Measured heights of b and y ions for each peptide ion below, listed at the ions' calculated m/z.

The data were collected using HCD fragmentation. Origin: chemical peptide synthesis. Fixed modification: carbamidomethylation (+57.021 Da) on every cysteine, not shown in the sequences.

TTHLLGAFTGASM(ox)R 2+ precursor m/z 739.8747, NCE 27
```
(1304.630, 71) = b13,
(1139.588, 364) = y11,
(1026.504, 934) = y10,
(942.504, 154) = b9,
(913.420, 999) = y9,
(856.398, 150) = y8,
(785.361, 255) = y7,
(694.388, 250) = b7,
(638.827, 716) = y12^2,
(638.293, 73) = y6,
(623.351, 133) = b6,
(566.330, 476) = b5,
(537.245, 55) = y5,
(453.246, 745) = b4,
(340.162, 656) = b3,
(322.154, 116) = y2,
(175.119, 231) = y1
```

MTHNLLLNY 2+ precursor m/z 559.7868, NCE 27
```
(937.492, 314) = b8,
(823.449, 686) = b7,
(710.365, 999) = b6,
(597.281, 557) = b5,
(484.197, 127) = b4,
(469.250, 44) = b8^2,
(412.228, 29) = b7^2,
(409.208, 53) = y3,
(370.154, 42) = b3,
(355.686, 34) = b6^2,
(296.124, 523) = y2,
(182.081, 599) = y1
```

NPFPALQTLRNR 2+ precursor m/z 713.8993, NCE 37
```
(1252.680, 97) = b11,
(1215.696, 121) = y10,
(1138.637, 51) = b10,
(1068.627, 999) = y9,
(971.574, 144) = y8,
(900.537, 105) = y7,
(787.453, 86) = y6,
(659.395, 32) = y5,
(656.878, 671) = y11^2,
(608.352, 460) = y10^2,
(534.817, 915) = y9^2,
(456.224, 29) = b4,
(359.171, 793) = b3,
(289.162, 106) = y2,
(212.103, 503) = b2,
(175.119, 477) = y1
```

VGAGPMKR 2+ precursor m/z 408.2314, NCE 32
```
(659.366, 999) = y6,
(641.344, 8) = b7,
(588.329, 286) = y5,
(330.187, 3) = y6^2,
(294.668, 6) = y5^2,
(285.156, 4) = b4,
(228.134, 81) = b3,
(175.119, 226) = y1,
(157.097, 271) = b2
```

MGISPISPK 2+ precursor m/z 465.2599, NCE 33
```
(798.472, 999) = y8,
(741.451, 192) = y7,
(628.366, 835) = y6,
(541.334, 513) = y5,
(389.185, 49) = b4,
(331.198, 327) = y3,
(302.153, 113) = b3,
(271.171, 116) = y5^2,
(244.166, 440) = y2,
(189.069, 353) = b2,
(147.113, 177) = y1
```

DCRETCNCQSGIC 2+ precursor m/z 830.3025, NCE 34
```
(1481.557, 53) = b12,
(1368.473, 222) = b11,
(1311.451, 52) = b10,
(1224.419, 94) = b9,
(1096.360, 87) = b8,
(936.330, 161) = b7,
(822.287, 95) = b6,
(662.256, 103) = b5,
(656.229, 23) = b10^2,
(612.713, 11) = b9^2,
(564.245, 9) = y5,
(561.209, 49) = b4,
(548.684, 79) = b8^2,
(468.669, 40) = b7^2,
(436.186, 43) = y4,
(432.166, 61) = b3,
(411.647, 13) = b6^2,
(349.154, 29) = y3,
(292.133, 143) = y2,
(276.065, 20) = b2,
(179.048, 999) = y1
```

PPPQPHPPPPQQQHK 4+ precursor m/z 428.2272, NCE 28
```
(959.506, 70) = y8,
(862.453, 172) = y7,
(765.400, 186) = y6,
(758.394, 97) = y13^2,
(668.347, 73) = y5,
(654.336, 330) = b6,
(645.839, 71) = y11^2,
(585.806, 70) = b11^2,
(540.289, 189) = y4,
(538.283, 879) = y14^3,
(528.783, 999) = y9^2,
(521.932, 51) = b14^3,
(517.277, 92) = b5,
(505.932, 256) = y13^3,
(480.257, 440) = y8^2,
(473.251, 57) = b9^2,
(431.730, 316) = y7^2,
(424.724, 854) = b8^2,
(420.224, 659) = b4,
(412.230, 63) = y3,
(376.198, 428) = b7^2,
(352.858, 504) = y9^3,
(327.672, 400) = b6^2,
(320.507, 40) = y8^3,
(284.172, 102) = y2,
(195.113, 116) = b2,
(147.113, 115) = y1
```

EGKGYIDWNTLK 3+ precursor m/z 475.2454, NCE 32
```
(1109.563, 15) = y9,
(889.478, 30) = y7,
(776.394, 999) = y6,
(763.362, 98) = b7,
(661.367, 726) = y5,
(648.335, 64) = b6,
(619.332, 13) = y10^2,
(535.251, 349) = b5,
(475.287, 855) = y4,
(388.701, 16) = y6^2,
(372.188, 69) = b4,
(361.245, 300) = y3,
(331.187, 25) = y5^2,
(315.166, 22) = b3,
(268.129, 10) = b5^2,
(260.197, 257) = y2,
(147.113, 327) = y1
```

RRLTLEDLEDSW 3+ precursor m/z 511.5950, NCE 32
```
(664.844, 265) = b11^2,
(621.328, 999) = b10^2,
(563.814, 230) = b9^2,
(499.293, 141) = b8^2,
(442.751, 634) = b7^2,
(385.238, 65) = b6^2,
(292.129, 110) = y2,
(205.097, 302) = y1
```

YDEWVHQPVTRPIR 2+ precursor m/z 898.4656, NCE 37
```
(1103.643, 212) = y9,
(958.405, 200) = b7,
(838.526, 634) = y7,
(759.420, 753) = y12^2,
(694.899, 252) = y11^2,
(693.288, 163) = b5,
(601.859, 210) = y10^2,
(594.219, 210) = b4,
(552.325, 484) = y9^2,
(408.140, 599) = b3,
(385.256, 194) = y3,
(279.098, 404) = b2,
(175.119, 999) = y1
```